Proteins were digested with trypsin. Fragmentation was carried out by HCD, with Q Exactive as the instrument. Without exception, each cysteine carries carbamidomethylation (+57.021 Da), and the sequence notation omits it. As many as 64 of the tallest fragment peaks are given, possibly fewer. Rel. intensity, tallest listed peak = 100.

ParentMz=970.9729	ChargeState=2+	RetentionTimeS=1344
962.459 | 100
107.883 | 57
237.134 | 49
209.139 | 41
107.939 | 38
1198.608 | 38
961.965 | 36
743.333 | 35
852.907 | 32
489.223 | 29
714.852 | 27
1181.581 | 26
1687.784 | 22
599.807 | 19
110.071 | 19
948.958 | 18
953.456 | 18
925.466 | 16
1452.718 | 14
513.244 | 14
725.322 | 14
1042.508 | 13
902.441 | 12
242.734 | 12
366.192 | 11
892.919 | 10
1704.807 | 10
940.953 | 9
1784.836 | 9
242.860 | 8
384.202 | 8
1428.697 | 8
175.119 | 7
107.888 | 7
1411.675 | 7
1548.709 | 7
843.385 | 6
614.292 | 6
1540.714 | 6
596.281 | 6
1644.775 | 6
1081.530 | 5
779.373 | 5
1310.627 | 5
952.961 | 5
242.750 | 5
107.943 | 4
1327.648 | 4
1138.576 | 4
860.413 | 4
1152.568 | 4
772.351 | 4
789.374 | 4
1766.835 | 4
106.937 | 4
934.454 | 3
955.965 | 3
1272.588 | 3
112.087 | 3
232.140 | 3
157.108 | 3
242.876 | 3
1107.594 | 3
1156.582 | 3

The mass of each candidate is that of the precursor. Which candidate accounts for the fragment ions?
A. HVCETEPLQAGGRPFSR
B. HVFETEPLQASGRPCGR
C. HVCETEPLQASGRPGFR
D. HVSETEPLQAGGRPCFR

Answer: B
In terms of matched b and y ions, the counts are 6 for A, 23 for B, 6 for C and 6 for D.

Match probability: 0.99
Labelled peaks: 962.46 = precursor-NH3++; 237.13 = b2; 209.14 = a2; 1198.61 = y11; 961.97 = precursor-H2O++; 743.33 = b6; 852.91 = y15++; 489.22 = y4; 714.85 = y13++; 1181.58 = y11-NH3; 1687.78 = y15-NH3; 599.81 = y11++; 110.07 = imm H; 1452.72 = b13; 513.24 = b4; 725.32 = b6-H2O; 902.44 = y16++; 366.19 = b3-H2O; 1704.81 = y15; 384.20 = b3; 1428.70 = y13; 175.12 = y1; 1411.68 = y13-NH3; 843.39 = y8-NH3; 614.29 = b5; 1540.71 = y14-NH3; 596.28 = b5-H2O; 1081.53 = b9; 779.37 = y14++; 1310.63 = y12-NH3; 1327.65 = y12; 860.41 = y8; 1152.57 = b10; 772.35 = y7-NH3; 789.37 = y7; 1766.84 = b16; 112.09 = imm R-NH3; 232.14 = y2; 157.11 = y1-H2O